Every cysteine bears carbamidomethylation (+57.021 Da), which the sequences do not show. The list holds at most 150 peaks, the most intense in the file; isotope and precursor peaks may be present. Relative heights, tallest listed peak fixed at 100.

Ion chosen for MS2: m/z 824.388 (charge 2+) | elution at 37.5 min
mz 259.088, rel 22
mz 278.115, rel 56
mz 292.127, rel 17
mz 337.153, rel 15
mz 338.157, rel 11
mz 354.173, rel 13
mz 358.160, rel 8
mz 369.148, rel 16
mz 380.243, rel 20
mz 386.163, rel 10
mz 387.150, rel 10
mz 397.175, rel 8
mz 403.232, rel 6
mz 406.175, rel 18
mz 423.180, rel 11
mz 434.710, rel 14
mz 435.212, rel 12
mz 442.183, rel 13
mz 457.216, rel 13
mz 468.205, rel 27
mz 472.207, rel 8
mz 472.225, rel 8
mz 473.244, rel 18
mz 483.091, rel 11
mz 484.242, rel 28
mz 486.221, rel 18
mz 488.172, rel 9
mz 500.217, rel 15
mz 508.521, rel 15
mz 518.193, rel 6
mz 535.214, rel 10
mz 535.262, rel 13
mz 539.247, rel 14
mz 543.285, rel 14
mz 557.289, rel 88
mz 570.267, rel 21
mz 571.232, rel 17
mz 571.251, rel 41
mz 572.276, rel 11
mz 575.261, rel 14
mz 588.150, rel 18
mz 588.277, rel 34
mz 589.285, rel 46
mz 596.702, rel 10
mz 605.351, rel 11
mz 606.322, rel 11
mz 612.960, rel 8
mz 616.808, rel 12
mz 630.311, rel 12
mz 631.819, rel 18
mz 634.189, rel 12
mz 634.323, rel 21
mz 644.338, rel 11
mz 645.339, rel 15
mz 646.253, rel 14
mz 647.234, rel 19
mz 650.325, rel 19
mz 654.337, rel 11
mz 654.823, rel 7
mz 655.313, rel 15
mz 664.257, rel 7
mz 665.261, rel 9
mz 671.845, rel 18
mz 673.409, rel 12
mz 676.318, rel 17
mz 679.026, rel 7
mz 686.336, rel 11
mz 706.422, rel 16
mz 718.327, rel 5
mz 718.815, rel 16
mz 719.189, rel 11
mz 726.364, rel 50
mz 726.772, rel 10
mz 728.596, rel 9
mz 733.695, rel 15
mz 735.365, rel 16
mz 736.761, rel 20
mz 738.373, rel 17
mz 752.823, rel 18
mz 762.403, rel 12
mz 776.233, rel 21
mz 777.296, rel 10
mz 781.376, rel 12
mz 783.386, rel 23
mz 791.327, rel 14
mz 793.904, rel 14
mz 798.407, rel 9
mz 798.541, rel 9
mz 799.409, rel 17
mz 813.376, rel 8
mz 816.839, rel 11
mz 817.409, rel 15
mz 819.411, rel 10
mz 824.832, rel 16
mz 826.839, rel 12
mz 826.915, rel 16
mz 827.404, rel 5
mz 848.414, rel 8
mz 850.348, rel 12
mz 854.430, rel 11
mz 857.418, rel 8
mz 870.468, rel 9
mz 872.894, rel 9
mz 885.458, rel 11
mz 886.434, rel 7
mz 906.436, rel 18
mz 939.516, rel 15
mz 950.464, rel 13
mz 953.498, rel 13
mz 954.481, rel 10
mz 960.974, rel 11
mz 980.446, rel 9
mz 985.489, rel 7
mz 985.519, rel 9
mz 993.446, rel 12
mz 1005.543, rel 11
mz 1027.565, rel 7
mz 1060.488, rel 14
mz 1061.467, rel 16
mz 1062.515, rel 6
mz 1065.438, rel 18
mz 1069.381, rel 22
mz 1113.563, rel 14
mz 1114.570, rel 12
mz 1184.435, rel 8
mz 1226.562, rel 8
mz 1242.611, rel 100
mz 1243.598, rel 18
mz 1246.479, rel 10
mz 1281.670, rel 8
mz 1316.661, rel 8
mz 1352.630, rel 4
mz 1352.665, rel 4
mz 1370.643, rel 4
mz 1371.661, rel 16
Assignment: QPQYAPLSVEEQVC
Posterior probability: 0.99
Molecular formula: C71H110N18O25S; Matched intensity: 24%; Bond coverage: 8 of 13; From protein: ATP synthase subunit alpha (atpA, B8H5I2); Residues: 431-444; Neutral mass: 1646.761 Da
Ion assignments:
- b11, 1242.611
- y2, 278.115
- b5-NH3, 571.251
- b5, 588.277
- b5-H2O, 570.267
- y5-NH3, 647.234
- internal VEEQ, 486.221
- y3, 406.175
- b3-NH3, 337.153
- b4-NH3, 500.217
- y9, 1060.488
- b10, 1113.563
- y5-H2O, 646.253
- b3, 354.173
- b7-NH3, 781.376
- b10 iso1, 1114.570
- y7, 850.348
- b8, 885.458
- internal EEQ, 387.150
- y4, 535.214
- b7, 798.407
- internal VEE, 358.160
- y5, 664.257
- y4-NH3, 518.193
- b12-H2O, 1352.630
- b12, 1370.643

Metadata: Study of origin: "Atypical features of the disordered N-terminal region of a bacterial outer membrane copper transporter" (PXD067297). The sample analysed here came from Caulobacter vibrioides NA1000. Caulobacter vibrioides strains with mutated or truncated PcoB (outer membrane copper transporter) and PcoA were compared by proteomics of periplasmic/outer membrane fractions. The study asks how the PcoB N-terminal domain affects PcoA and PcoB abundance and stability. Recorded for this sample: strain: NA1000; medium: PYE. Proteolytic enzyme: trypsin. Instrument: timsTOF Pro.